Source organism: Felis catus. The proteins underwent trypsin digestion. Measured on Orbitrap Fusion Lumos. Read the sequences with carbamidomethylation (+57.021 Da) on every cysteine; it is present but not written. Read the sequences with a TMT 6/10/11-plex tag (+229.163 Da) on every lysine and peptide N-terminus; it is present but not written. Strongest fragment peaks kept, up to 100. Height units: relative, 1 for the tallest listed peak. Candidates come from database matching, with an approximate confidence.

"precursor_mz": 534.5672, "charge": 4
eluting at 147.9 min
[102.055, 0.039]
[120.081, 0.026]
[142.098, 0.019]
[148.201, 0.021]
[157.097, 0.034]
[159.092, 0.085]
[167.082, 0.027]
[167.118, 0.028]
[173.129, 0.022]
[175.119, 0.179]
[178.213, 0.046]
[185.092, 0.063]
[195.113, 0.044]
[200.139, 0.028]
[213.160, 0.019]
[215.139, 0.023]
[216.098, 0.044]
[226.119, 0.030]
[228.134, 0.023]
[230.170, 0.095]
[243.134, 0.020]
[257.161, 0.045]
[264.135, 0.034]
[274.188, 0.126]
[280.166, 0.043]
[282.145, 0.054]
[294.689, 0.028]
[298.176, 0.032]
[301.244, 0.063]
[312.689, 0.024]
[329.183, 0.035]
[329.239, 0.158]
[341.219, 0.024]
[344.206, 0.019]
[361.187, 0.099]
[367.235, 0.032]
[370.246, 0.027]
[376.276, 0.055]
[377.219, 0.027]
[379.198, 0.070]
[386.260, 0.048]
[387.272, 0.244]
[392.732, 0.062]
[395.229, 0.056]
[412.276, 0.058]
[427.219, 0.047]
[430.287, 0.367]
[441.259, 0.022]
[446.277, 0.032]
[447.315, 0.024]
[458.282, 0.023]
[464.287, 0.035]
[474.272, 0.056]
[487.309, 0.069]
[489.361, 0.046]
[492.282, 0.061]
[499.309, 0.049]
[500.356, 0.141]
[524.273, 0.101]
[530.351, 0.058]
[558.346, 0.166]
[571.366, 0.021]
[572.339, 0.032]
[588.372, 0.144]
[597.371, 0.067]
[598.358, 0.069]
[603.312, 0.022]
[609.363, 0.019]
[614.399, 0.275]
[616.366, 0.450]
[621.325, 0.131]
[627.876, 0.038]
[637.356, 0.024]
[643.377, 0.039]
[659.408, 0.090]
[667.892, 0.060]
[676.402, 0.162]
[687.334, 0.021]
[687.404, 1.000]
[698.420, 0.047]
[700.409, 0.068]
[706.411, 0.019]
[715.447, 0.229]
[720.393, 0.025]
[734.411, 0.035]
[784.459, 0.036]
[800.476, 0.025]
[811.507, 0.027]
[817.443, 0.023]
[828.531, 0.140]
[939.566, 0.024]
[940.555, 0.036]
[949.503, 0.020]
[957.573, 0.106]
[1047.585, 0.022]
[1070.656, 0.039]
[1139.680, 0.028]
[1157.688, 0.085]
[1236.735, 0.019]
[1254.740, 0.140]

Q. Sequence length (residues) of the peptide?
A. It has 17 residues.

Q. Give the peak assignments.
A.
ion	m/z
y1 +R	175.12
y2 +V	274.19
y3 +L	387.27
y4 +L	500.36
y5 +N	614.40
y6 +T	715.45
y7 +L	828.53
y8 +E	957.57
y9 +I	1070.66
y10 +S	1157.69
y11 +P	1254.74
y11^2	627.88
y12^2 +P	676.40
b1 +V	329.24
b2 +T	430.29
b3 +W	616.37
b4 +A	687.40
b5 +P	784.46
y2-NH3	257.16
y3-NH3	370.25
y5-NH3	597.37
y6-NH3	698.42
y7-NH3	811.51
y8-H2O	939.57
y8-NH3	940.56
y10-H2O	1139.68
y11-H2O	1236.74
y12-NH3^2	667.89
b2-H2O	412.28
b3-H2O	598.36
b8-H2O	1047.59
a1	301.24
a3	588.37
a4	659.41
internal-PS-CO	157.10
internal-PS-H2O	167.08
internal-PP-CO	167.12
internal-PS	185.09
internal-PP	195.11
internal-NL-CO	200.14
internal-LV	213.16
internal-LT	215.14
internal-TN	216.10
internal-NL	228.13
internal-IE	243.13
internal-PPS-H2O	264.14
internal-PSI-H2O	280.17
internal-PPS	282.15
internal-PSI	298.18
internal-LTN	329.18
internal-NLL	341.22
internal-PPPS	379.20
internal-PPSI	395.23
internal-PSIE	427.22
internal-PPPSI	492.28
internal-PPSIE	524.27
internal-PPPSIE	621.33
internal-PPSIEL	637.36
Imm-E	102.06
Imm-W	159.09
tag ion	230.17

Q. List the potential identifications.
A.
1) VTWAPPPSIELTNLLVR	0.99